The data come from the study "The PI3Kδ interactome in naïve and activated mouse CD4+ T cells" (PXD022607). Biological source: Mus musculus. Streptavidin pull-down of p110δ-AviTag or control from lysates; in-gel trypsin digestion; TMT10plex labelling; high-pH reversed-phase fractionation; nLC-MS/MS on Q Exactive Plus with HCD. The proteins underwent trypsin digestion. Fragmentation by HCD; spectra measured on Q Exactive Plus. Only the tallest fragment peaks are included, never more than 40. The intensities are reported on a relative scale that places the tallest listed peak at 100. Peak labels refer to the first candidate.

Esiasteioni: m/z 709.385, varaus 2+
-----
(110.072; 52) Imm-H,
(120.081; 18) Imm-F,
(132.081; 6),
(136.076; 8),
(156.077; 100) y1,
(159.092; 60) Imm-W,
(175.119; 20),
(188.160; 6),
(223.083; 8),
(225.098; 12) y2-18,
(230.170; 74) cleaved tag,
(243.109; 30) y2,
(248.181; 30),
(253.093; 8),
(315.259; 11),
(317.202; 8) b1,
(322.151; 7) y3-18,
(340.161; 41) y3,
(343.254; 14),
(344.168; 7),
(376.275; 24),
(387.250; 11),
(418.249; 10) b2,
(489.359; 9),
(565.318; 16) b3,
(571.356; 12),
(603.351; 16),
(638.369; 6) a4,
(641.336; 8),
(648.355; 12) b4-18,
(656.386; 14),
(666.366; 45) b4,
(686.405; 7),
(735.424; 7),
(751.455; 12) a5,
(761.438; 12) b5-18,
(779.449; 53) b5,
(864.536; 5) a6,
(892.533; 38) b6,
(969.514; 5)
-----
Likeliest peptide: [TMT6plex]-STFTLLWPSH (0.99)
PTMs: a TMT 6/10/11-plex tag on the N-terminus
Backbone bonds with an ion: 9 of 9
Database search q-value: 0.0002
From protein: Unconventional myosin-Ig (Myo1g, Q5SUA5)
Protein's organism: Mus musculus
Measured neutral mass: 1416.755 Da